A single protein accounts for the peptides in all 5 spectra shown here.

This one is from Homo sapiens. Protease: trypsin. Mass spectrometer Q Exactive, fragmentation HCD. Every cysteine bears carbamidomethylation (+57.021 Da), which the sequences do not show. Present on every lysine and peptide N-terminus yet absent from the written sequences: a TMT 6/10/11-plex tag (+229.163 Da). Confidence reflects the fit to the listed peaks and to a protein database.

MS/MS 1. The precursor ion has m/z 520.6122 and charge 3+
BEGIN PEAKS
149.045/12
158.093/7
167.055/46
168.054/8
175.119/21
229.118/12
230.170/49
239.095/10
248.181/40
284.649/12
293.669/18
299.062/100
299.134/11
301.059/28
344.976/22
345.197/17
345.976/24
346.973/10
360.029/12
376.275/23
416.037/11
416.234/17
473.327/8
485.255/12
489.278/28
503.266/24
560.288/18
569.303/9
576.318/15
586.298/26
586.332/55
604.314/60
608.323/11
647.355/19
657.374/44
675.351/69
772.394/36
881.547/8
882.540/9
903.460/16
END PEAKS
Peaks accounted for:
175.119  y1 +R
489.278  y4 +SNL
586.332  y5 +P
293.669  y5²⁺
657.374  y6 +A
772.394  y7 +D
608.323  y12²⁺
345.197  b1 +D
416.234  b2 +A
503.266  b3 +S
604.314  b4 +T
675.351  b5 +A
903.460  b7 +ID
158.093  y1-NH3
569.303  y5-NH3
485.255  b3-H2O
586.298  b4-H2O
576.318  a4
647.355  a5
229.118  int. ID
299.134  int. PSN
230.170  intact tag
Candidates:
* DASTAIDAPSNLR, 0.99

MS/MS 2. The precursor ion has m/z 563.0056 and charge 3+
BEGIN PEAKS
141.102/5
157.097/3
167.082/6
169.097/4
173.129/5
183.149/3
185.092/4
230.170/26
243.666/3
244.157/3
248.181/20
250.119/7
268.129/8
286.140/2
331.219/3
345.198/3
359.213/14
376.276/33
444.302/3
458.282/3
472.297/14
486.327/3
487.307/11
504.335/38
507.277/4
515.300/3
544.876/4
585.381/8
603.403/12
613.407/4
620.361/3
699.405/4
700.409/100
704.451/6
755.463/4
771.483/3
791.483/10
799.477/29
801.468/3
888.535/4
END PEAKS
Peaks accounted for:
376.276  y1 +K
504.335  y2 +Q
603.403  y3 +V
704.451  y4 +T
791.483  y5 +S
888.535  y6 +P
359.213  b1 +E
472.297  b2 +I
585.381  b3 +L
700.409  b4 +D
799.477  b5 +V
486.327  y2-H2O
487.307  y2-NH3
244.157  y2-NH3²⁺
331.219  a1
444.302  a2
771.483  a5
157.097  int. PS-CO
167.082  int. PS-H2O
185.092  int. PS
268.129  int. PST-H2O
286.140  int. PST
230.170  intact tag
Candidates:
* EILDVPSTVQK, 0.99

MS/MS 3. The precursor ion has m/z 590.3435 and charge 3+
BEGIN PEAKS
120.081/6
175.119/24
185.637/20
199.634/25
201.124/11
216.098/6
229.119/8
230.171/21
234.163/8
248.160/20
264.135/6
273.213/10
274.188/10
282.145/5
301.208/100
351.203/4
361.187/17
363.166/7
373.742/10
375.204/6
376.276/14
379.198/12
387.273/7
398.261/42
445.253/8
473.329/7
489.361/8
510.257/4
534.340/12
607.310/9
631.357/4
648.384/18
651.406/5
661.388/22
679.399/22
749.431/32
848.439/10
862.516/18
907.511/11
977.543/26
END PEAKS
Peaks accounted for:
175.119  y1 +R
274.188  y2 +V
387.273  y3 +L
534.340  y4 +F
648.384  y5 +N
749.431  y6 +T
862.516  y7 +L
977.543  y8 +D
301.208  b1 +A
398.261  b2 +P
679.399  b5 +PPS
907.511  b7 +ID
631.357  y5-NH3
661.388  b5-H2O
273.213  a1
651.406  a5
201.124  int. SI
216.098  int. TN
229.119  int. ID
264.135  int. PPS-H2O
282.145  int. PPS
363.166  int. TNF
375.204  int. NFL
379.198  int. PPPS
510.257  int. PPSID
607.310  int. PPPSID
120.081  imm(F)
230.171  intact tag
Candidates:
* APPPSIDLTNFLVR, 0.99

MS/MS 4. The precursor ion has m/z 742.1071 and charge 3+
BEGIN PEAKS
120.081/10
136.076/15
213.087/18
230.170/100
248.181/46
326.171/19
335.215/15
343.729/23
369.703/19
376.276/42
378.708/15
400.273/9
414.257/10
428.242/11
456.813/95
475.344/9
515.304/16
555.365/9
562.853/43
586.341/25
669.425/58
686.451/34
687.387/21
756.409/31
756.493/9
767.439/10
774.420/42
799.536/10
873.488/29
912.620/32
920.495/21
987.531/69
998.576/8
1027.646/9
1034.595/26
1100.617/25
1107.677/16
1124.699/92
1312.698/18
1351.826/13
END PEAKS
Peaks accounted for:
376.276  y1 +K
686.451  y4 +PGR
343.729  y4²⁺
799.536  y5 +L
400.273  y5²⁺
912.620  y6 +L
456.813  y6²⁺
1027.646  y7 +D
1124.699  y8 +P
562.853  y8²⁺
1351.826  y10 +NI
414.257  b2 +PS
515.304  b3 +T
586.341  b4 +A
687.387  b5 +T
774.420  b6 +S
873.488  b7 +V
987.531  b8 +N
1100.617  b9 +I
1312.698  b11 +PD
669.425  y4-NH3
335.215  y4-NH3²⁺
1107.677  y8-NH3
756.409  b6-H2O
213.087  int. PD
326.171  int. IPD
230.170  intact tag
Candidates:
* PSTATSVNIPDLLPGRK, 0.99

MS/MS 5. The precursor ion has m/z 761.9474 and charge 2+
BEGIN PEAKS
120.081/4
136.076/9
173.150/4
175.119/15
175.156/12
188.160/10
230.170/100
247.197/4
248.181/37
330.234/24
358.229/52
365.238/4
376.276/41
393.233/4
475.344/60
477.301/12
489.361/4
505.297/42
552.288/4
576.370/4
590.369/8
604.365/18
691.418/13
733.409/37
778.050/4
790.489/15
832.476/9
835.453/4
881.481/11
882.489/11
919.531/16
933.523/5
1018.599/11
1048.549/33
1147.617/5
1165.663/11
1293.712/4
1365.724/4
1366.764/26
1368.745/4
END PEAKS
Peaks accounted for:
376.276  y1 +K
475.344  y2 +V
590.369  y3 +D
691.418  y4 +T
790.489  y5 +V
919.531  y6 +E
1018.599  y7 +V
1165.663  y8 +F
358.229  b1 +Q
505.297  b2 +F
604.365  b3 +V
733.409  b4 +E
832.476  b5 +V
933.523  b6 +T
1048.549  b7 +D
1147.617  b8 +V
330.234  a1
477.301  a2
576.370  a3
120.081  imm(F)
230.170  intact tag
Candidates:
* QFVEVTDVK, 0.99

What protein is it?
Fibronectin (FN1, P02751).